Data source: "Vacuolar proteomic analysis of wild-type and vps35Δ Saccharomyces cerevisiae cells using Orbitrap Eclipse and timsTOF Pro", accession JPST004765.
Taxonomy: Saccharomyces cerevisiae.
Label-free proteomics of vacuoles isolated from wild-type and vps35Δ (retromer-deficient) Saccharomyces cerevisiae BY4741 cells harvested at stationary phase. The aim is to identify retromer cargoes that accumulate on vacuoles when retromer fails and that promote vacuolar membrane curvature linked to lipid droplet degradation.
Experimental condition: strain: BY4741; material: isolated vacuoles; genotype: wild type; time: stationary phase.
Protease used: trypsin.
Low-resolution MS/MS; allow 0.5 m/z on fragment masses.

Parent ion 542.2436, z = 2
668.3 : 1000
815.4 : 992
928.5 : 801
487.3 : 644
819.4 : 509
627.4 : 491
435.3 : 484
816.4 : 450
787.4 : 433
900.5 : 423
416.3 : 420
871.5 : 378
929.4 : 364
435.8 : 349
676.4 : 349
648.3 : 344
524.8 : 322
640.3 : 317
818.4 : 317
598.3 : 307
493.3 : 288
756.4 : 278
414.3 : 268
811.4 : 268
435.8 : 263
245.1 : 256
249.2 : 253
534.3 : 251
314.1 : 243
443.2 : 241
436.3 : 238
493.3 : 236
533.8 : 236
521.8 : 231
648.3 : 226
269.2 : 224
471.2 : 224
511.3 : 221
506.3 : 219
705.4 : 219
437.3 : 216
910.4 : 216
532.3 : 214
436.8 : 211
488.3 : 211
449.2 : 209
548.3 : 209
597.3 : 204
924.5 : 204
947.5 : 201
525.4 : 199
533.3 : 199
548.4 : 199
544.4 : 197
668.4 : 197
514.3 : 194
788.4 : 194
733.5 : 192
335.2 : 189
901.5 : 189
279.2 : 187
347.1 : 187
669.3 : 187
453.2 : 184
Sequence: HQDTDAFLH (prob. 95%)
Modifications: none; Calculated mass: 1082.4781 Da; Explained intensity: 31%; From protein: Dolichyl-phosphate-mannose--protein mannosyltransferase 4 (PMT4, P46971); Location: 344-352; Neutral mass: 1082.473 Da; Termini: one end was not made by the enzyme; Order taken from the database: H1-Q2, D3-D5
Identified fragments: {"b6": 668.3, "b7": 815.4, "b8": 928.5, "y4": 487.3, "b7 isotope": 816.4, "y3": 416.3, "b8 isotope": 929.4, "y7": 818.4, "b2-NH3": 249.2, "y2": 269.2, "b8-H2O": 910.4, "y4 isotope": 488.3, "b5": 597.3}